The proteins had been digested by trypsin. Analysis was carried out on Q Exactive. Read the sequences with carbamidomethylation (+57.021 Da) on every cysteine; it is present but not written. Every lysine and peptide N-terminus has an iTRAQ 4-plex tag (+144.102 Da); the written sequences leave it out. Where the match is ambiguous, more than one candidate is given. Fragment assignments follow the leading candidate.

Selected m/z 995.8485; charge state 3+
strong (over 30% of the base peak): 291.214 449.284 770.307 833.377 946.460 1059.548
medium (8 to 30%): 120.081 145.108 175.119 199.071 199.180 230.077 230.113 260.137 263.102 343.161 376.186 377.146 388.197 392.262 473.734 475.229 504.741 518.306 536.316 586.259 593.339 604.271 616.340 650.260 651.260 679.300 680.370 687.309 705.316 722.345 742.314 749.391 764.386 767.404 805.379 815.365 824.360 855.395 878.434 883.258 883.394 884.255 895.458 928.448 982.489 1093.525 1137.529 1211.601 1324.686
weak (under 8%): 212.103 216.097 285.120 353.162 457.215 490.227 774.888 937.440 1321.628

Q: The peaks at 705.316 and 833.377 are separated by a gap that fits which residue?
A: That is a gap of 128.061, so it matches glutamine (Q) (residue mass 128.059).

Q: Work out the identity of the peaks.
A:
291.214  y1+ +K
392.262  y2+ +T
449.284  y3+ +G
536.316  y4+ +S
593.339  y5+ +G
680.370  y6+ +S
767.404  y7+ +S
895.458  y8+ +Q
982.489  y9+ +S
1211.601  y11+ +TQ
1324.686  y12+ +L
260.137  b1+ +D
388.197  b2+ +Q
475.229  b3+ +S
604.271  b4+ +E
705.316  b5+ +T
833.377  b6+ +Q
946.460  b7+ +L
1059.548  b8+ +L
1321.628  b10+ +FD
518.306  y4-H2O+
749.391  y7-H2O+
878.434  y8-NH3+
1093.525  y10-NH3+
457.215  b3-H2O+
586.259  b4-H2O+
687.309  b5-H2O+
815.365  b6-H2O+
928.448  b7-H2O+
805.379  a6+
212.103  internal TQ-H2O
216.097  internal QS
230.077  internal DN
230.113  internal TQ
263.102  internal FD
343.161  internal DNI
376.186  internal LFD
377.146  internal FDN
490.227  internal LFDN
120.081  immonium F
145.108  whole tag

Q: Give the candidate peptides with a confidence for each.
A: DQSETQLLFDNILLTQSQSSGSGTK (prob. 0.99)

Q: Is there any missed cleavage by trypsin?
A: There are none.

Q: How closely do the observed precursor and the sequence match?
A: The mass error is +1.8 ppm, as the calculated m/z is 995.8467.

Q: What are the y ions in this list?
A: y1, y2, y3, y4, y5, y6, y7, y8, y9, y11 and y12.